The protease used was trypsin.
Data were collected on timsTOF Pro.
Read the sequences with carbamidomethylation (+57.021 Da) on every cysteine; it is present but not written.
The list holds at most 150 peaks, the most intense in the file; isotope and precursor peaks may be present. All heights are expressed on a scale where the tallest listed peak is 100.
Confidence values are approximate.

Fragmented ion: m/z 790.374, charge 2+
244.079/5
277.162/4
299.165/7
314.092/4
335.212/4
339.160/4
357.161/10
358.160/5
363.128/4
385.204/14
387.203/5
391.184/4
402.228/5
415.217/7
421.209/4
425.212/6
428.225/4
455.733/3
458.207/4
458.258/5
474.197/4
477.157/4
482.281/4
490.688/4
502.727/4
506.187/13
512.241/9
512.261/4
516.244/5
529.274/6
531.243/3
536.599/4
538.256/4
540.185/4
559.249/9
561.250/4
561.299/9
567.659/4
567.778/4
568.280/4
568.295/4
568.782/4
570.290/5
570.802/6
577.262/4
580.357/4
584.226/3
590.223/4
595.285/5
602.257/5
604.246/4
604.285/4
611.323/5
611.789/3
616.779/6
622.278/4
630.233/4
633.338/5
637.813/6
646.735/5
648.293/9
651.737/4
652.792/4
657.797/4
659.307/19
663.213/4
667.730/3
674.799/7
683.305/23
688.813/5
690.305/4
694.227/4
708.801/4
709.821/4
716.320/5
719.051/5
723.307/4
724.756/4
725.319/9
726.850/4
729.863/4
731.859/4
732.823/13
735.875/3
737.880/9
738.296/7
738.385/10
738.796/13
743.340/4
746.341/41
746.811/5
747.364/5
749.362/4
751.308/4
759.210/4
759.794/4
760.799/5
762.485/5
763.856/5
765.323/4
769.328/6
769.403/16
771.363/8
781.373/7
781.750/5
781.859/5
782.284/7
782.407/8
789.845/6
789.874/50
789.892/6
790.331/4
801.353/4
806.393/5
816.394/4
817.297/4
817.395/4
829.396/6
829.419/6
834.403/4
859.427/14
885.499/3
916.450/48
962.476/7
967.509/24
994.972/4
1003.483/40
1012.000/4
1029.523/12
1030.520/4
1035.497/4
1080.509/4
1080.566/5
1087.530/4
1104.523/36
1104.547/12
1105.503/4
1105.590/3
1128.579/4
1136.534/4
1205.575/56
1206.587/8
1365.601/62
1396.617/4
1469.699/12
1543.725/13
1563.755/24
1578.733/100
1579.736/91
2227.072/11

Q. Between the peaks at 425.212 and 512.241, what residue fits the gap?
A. The gap equals 87.029 and corresponds to serine (S), which has a residue mass of 87.032.

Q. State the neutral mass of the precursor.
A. 1578.733 Da, which is the difference m/z − 1.00728 multiplied by 2.

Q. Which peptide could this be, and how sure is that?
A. LTCTTSGLSFSSYR
Probability: 99%

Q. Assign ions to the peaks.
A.
357.161	b3-H2O
421.209	y7-H2O++
425.212	y3
458.207	b4-H2O
512.241	y4
559.249	b5-H2O
577.262	b5
659.307	y5
674.799	y12-NH3++
683.305	y12++
725.319	y13-NH3++
746.341	y6
781.373	p-H2O++
781.859	p-NH3++
816.394	b8-H2O
817.395	b8-H2O M+1
834.403	b8
859.427	y7
916.450	y8
1003.483	y9
1104.523	y10
1205.575	y11
1206.587	y11 M+1
1365.601	y12
1579.736	p

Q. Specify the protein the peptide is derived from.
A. Ig-like domain-containing protein (A0A8C9Z713, Sander lucioperca), residues 29 to 42.

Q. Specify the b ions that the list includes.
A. b5 and b8.

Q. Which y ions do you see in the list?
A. y3, y4, y5, y6, y7, y8, y9, y10, y11 and y12.

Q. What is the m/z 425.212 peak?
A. The peak at m/z 425.212 is y3: the last 3 residues (SYR), charge 1+.